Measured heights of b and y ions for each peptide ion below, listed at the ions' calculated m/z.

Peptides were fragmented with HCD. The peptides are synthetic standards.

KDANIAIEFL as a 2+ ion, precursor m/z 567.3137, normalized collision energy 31
855.457=100 "b8"
279.170=72 "y2"
613.330=59 "b6"
726.414=54 "b7"
132.102=41 "y1"
542.293=29 "b5"
1002.525=16 "b9"
307.169=9 "b6²⁺"
429.209=6 "b4"
315.166=4 "b3"
244.129=4 "b2"
363.711=4 "b7²⁺"
408.213=4 "y3"

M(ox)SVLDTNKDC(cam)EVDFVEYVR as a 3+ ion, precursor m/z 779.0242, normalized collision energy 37
235.075=100 "b2"
812.430=95 "y6"
927.457=93 "y7"
334.143=90 "b3"
175.119=72 "y1"
1315.599=60 "y10"
566.293=55 "y4"
665.362=51 "y5"
1430.626=50 "y11"
1026.526=47 "y8"
437.251=46 "y3"
1155.568=24 "y9"
274.187=12 "y2"
779.864=10 "y12²⁺"
1001.465=9 "y16²⁺"

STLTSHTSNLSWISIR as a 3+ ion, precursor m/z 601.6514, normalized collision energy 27
807.934=100 "y14²⁺"
674.398=98 "y5"
761.430=89 "y6"
488.319=86 "y4"
375.235=59 "y3"
751.392=49 "y13²⁺"
929.432=42 "b9"
189.087=29 "b2"
1129.548=28 "b11"
565.278=24 "b11²⁺"
700.868=21 "y12²⁺"
1042.516=20 "b10"
175.119=9 "y1"
657.352=9 "y11²⁺"
337.703=7 "y5²⁺"

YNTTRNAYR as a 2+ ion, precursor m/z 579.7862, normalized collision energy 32
175.119=100 "y1"
984.453=50 "b8"
523.262=44 "y4"
409.219=29 "y3"
821.390=26 "b7"
278.114=25 "b2"
750.353=21 "b6"

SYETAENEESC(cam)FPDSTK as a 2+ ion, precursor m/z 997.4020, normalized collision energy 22
547.272=100 "y5"
941.403=36 "y8"
1313.531=36 "y11"
872.354=33 "y15²⁺"
1070.446=31 "y9"
1442.574=31 "y12"
694.341=30 "y6"
807.833=24 "y14²⁺"
1447.532=22 "b12"
1199.489=22 "y10"
681.273=18 "b6"
854.371=17 "y7"
1513.611=17 "y13"
924.358=16 "b8"
552.230=16 "b5"
380.145=15 "b3"
481.193=15 "b4"
251.103=14 "b2"
1053.401=14 "b9"
1614.659=11 "y14"
1300.463=9 "b11"
795.316=9 "b7"
335.193=8 "y3"
248.160=7 "y2"
147.113=6 "y1"
1140.433=5 "b10"
450.219=5 "y4"
757.309=3 "y13²⁺"
1659.612=2 "b14"
953.886=1 "y16²⁺"
1743.701=1 "y15"
1847.691=1 "b16"
1544.585=1 "b13"

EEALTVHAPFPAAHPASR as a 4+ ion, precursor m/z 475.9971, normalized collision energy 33
430.241=100 "y4"
403.717=84 "y8²⁺"
420.220=48 "y12³⁺"
806.427=36 "y8"
561.296=21 "y11²⁺"
525.778=21 "y10²⁺"
567.300=18 "y5"
486.925=18 "y14³⁺"
629.826=16 "y12²⁺"
638.337=16 "y6"
477.251=15 "y9²⁺"
175.119=15 "y1"
284.154=14 "y5²⁺"
1050.548=13 "y10"
709.374=12 "y7"
548.299=11 "y16³⁺"
215.624=9 "y4²⁺"
524.620=9 "y15³⁺"
259.092=8 "b2"
453.242=8 "y13³⁺"
355.191=6 "y7²⁺"
319.672=6 "y6²⁺"
679.360=4 "y13²⁺"
333.188=4 "y3"
953.495=3 "y9"
1121.585=3 "y11"
269.480=3 "y8³⁺"
591.313=2 "y17³⁺"
426.217=2 "b8²⁺"

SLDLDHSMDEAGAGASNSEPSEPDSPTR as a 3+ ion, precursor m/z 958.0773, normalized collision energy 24
985.458=100 "y9"
672.331=55 "y6"
493.233=39 "y9²⁺"
700.293=16 "b14²⁺"
879.865=14 "b18²⁺"
1342.558=14 "b13"
1214.499=13 "b11"
1201.533=12 "y11"
460.251=12 "y4"
1114.501=11 "y10"
1470.617=10 "b15"
1402.608=9 "y13"
944.387=9 "b19²⁺"
735.812=9 "b15²⁺"
373.219=8 "y3"
1143.462=8 "b10"
671.783=7 "b13²⁺"
1887.766=7 "b19"
636.264=6 "b12²⁺"
1271.521=6 "b12"
779.328=6 "b16²⁺"
888.406=5 "y8"
1014.420=5 "b9"
1315.576=5 "y12"
801.356=5 "y16²⁺"
801.374=5 "y7"
1399.579=5 "b14"
336.669=4 "y6²⁺"
1557.649=3 "b16"
899.393=3 "b8"
1100.950=3 "b22²⁺"
701.808=3 "y13²⁺"
836.349=3 "b17²⁺"
829.866=2 "y17²⁺"
765.837=2 "y15²⁺"
658.292=2 "y12²⁺"
1530.667=2 "y15"
607.753=2 "b11²⁺"
557.754=2 "y10²⁺"
316.150=2 "b3"
681.320=2 "b6"
575.278=2 "y5"
1473.645=2 "y14"
201.123=1 "b2"
1671.692=1 "b17"
572.235=1 "b10²⁺"
865.385=1 "y18²⁺"
175.119=1 "y1"
768.352=1 "b7"
992.913=1 "b20²⁺"
1758.724=1 "b18"
1036.429=1 "b21²⁺"
929.906=1 "y19²⁺"
544.261=1 "b5"

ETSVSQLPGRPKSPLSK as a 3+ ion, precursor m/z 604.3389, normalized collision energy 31
697.909=100 "y13²⁺"
533.822=49 "y10²⁺"
790.960=46 "y15²⁺"
590.364=22 "y11²⁺"
747.444=17 "y14²⁺"
654.393=17 "y12²⁺"
1066.637=8 "y10"
231.098=7 "b2"
147.113=5 "y1"
234.145=5 "y2"
444.282=4 "y4"
841.483=3 "y16²⁺"
531.314=2 "y5"
318.130=2 "b3"
485.296=2 "y9²⁺"
756.461=1 "y7"